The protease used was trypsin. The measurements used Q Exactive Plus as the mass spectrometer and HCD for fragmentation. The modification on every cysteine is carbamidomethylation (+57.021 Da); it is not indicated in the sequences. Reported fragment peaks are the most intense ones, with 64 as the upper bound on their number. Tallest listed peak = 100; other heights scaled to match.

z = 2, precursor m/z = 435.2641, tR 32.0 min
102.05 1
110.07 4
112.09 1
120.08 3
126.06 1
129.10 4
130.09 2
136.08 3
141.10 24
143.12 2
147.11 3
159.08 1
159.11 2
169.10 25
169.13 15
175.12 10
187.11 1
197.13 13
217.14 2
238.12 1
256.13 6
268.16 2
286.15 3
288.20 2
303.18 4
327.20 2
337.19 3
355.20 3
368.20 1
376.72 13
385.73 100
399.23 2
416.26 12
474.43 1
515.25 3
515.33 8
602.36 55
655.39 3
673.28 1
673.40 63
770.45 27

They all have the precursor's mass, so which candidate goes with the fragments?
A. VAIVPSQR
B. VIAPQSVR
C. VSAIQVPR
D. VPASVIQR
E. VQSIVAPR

VPASVIQR, labeled D. b and y ions that find a matching peak: 4 for A, 3 for B, 4 for C, 11 for D and 3 for E.

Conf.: very high, 99%
Fragment ions:
112.09	immonium R-NH3
141.10	int(PA-CO)
159.08	int(AS)
159.11	int(SV-CO)
169.10	int(PA)
169.13	a2
175.12	y1
187.11	int(SV)
197.13	b2
238.12	int(PAS-H2O)
256.13	int(PAS)
268.16	b3
286.15	y2-NH3
303.18	y2
327.20	a4
337.19	b4-H2O
355.20	b4
376.72	y7-H2O^2+
385.73	y7^2+
399.23	y3-NH3
416.26	y3
515.33	y4
602.36	y5
655.39	y6-H2O
673.40	y6
770.45	y7